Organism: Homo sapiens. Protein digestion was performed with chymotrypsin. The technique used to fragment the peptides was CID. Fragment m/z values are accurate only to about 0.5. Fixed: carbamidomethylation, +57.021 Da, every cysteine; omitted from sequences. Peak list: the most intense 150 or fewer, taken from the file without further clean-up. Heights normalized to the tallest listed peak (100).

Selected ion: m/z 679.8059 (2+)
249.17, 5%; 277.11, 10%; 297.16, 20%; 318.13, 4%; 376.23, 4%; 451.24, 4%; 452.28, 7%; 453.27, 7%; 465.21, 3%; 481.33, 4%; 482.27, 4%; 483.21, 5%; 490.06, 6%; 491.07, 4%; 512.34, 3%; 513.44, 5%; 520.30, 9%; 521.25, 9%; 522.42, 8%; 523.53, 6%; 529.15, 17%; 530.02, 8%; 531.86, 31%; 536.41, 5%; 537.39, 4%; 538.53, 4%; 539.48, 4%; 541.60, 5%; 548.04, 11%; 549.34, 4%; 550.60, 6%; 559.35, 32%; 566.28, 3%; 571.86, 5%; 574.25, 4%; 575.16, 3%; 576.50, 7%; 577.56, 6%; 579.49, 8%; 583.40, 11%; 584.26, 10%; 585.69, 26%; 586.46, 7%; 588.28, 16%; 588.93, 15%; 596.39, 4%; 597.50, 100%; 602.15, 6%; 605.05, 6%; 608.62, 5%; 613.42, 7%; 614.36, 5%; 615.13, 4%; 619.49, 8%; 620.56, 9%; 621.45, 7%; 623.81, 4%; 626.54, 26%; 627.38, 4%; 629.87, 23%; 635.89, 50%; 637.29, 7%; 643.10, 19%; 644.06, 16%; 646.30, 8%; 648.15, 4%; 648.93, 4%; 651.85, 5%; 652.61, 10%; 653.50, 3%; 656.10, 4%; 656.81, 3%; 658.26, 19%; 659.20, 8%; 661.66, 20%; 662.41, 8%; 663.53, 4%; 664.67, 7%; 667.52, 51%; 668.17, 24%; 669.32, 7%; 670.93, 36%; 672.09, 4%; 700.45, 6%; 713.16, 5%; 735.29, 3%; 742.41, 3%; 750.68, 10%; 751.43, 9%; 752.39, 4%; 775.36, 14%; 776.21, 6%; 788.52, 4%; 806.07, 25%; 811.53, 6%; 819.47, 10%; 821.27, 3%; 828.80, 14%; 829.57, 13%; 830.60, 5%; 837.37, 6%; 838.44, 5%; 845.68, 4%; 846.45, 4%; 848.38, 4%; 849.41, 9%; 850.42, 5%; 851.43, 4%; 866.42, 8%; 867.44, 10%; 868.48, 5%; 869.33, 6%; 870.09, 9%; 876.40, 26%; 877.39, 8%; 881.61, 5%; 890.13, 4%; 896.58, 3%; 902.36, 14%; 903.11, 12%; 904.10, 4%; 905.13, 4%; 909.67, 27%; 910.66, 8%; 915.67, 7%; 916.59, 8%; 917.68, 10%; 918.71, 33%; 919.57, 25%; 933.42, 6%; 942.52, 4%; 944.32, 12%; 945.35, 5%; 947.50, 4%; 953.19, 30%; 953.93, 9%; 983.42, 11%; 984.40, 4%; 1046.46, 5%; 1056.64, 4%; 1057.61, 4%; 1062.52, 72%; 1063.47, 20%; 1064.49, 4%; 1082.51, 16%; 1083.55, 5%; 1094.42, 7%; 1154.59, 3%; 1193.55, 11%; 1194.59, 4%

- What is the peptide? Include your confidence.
  FEVNRETGEMF
Conf.: 99%

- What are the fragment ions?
  297.16 y2, 483.21 y4, 869.33 y7, 983.42 y8, 1082.51 y9, 277.11 b2, 376.23 b3, 646.30 b5, 775.36 b6, 876.40 b7, 933.42 b8, 1062.52 b9, 531.86 b9++, 1193.55 b10, 566.28 y5-H2O, 249.17 a2, 597.50 b10++ or y10-H2O++, 670.93 parent-H2O++, 776.21 b6 iso1, 877.39 b7 iso1, 984.40 y8 iso1, 1063.47 b9 iso1, 1083.55 y9 iso1

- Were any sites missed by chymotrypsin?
  1, C-terminal to F1.